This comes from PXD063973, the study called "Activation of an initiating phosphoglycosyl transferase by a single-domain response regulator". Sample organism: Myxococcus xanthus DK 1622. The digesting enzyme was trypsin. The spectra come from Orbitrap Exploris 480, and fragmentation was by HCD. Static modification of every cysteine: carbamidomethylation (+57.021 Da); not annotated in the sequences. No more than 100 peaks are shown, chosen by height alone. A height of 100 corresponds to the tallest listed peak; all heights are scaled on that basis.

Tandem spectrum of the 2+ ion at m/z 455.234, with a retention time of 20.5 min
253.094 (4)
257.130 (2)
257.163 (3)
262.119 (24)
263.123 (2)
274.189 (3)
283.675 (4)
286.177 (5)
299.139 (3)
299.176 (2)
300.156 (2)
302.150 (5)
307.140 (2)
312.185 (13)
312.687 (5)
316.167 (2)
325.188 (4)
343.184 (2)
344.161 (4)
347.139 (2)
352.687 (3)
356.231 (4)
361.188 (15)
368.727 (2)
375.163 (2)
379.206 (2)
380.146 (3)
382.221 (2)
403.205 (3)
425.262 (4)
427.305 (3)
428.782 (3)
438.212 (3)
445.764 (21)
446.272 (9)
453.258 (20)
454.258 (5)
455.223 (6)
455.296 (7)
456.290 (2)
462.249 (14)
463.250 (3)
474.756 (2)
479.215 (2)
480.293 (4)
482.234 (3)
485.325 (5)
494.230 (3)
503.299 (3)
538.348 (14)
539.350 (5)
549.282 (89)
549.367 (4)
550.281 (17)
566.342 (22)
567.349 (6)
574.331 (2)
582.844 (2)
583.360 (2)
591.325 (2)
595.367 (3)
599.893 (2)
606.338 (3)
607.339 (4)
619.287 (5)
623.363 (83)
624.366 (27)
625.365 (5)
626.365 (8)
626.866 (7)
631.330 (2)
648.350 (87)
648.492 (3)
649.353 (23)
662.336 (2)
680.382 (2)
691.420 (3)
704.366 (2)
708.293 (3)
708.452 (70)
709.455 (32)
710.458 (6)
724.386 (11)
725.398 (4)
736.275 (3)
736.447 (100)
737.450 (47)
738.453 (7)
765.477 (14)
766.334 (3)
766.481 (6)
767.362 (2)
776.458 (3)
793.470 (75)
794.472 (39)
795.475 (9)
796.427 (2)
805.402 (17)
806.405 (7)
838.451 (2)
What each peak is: 274.189: y2 +VR, 462.249: y4 +GM, 549.282: y5 +S, 648.350: y6 +V, 262.119: b2 +NF, 361.188: b3 +V, 257.163: y2-NH3, 316.167: y6-NH3++, 344.161: b3-NH3, 263.123: b2 13C, 463.250: y4 13C, 550.281: y5 13C, 649.353: y6 13C
Proposed sequence: NFVSGMVR
Est. probability: 99%
Elemental formula: C39H64N12O11S
Calculated monoisotopic mass: 908.4538 Da
Share of listed intensity explained: 25%
Bonds covered: 4 of 7
Protein's organism: Myxococcus xanthus
Measured neutral mass: 908.453 Da